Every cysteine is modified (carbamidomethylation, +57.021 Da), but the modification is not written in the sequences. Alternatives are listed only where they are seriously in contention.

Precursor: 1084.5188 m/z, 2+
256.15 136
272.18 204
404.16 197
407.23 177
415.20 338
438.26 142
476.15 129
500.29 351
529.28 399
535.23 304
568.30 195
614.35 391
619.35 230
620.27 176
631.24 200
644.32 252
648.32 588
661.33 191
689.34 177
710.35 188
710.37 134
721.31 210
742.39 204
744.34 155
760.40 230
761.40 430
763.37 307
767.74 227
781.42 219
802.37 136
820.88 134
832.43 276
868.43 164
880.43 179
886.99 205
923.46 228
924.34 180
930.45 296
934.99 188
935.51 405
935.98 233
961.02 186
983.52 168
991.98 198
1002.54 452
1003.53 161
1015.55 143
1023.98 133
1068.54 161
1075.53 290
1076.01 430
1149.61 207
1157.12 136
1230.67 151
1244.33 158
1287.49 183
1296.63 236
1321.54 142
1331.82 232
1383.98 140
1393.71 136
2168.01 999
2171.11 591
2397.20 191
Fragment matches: {"535.23": "y(4)", "648.32": "y(5)", "761.40": "y(6)", "832.43": "y(7)", "1002.54": "y(9)", "1149.61": "y(10)", "820.88": "y(14)^2+", "415.20": "b(3)", "744.34": "b(6)", "404.16": "y(3)-NH3", "868.43": "y(15)-H2O^2+", "272.18": "a(2)", "1076.01": "precursor-NH3^2+", "2168.01": "precursor"}
Top hit: WIDLSECDFGLALLNNCK (prob. 99%)
Modified residues: only the fixed ones
Precursor mass error: +7.0 ppm
Explained intensity: 31%
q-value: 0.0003
From protein: Alpha-mannosidase 2C1 (Man2c1, Q91W89)
Measured neutral mass: 2167.023 Da

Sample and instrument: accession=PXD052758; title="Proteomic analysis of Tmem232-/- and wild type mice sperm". The specimen is from Mus musculus. Sample details: material: sperm from caudal epididymis; time: 8 weeks old; multiplexed genotypes: Tmem232 knockout and wild type. The peptides result from digestion with trypsin. Instrument of acquisition: timsTOF Pro. Fragment m/z values are singly charged equivalents where a charge could be assigned, and as recorded otherwise.